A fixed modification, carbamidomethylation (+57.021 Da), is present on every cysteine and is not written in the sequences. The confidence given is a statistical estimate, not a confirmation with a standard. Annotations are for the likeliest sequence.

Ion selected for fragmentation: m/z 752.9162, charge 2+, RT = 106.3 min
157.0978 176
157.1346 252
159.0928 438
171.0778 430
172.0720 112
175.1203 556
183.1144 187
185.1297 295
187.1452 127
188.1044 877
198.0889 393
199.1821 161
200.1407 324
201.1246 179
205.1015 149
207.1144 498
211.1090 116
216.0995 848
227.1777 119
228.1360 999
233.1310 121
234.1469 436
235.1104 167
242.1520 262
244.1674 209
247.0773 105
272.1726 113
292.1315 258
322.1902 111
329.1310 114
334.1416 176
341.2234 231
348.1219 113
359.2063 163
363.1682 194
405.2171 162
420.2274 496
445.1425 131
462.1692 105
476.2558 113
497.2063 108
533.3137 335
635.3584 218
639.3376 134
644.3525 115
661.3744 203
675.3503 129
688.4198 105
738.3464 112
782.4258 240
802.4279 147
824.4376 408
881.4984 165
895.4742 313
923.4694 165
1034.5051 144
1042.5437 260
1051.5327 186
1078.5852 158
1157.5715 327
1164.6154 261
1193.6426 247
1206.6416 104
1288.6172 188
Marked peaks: 200.14 (a2), 211.11 (b2-NH3), 228.14 (b2), 341.22 (b3), 675.35 (y5), 923.47 (y7), 1034.51 (y8-NH3), 1051.53 (y8), 1164.62 (y9)
Candidates:
  INILQTFHLYDK - 90%
Error: +6.2 ppm | Explained intensity: 16% | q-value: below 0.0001 | Source protein: Endoplasmic reticulum resident protein 29 (A0A8R1WIC2) | Protein positions: 233-244 | Taxon: Bombyx mori | Neutral mass: 1503.818 Da | Order taken from the database: I1-N2, T6-F7, H8-K12

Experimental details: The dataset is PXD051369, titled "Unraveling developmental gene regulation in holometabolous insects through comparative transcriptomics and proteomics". Taxonomy: Bombyx mori. Sample details: material: whole animal; time: egg, freshly laid (white); stage: egg. The digest was prepared with trypsin. Instrument: Orbitrap Exploris 480, HCD.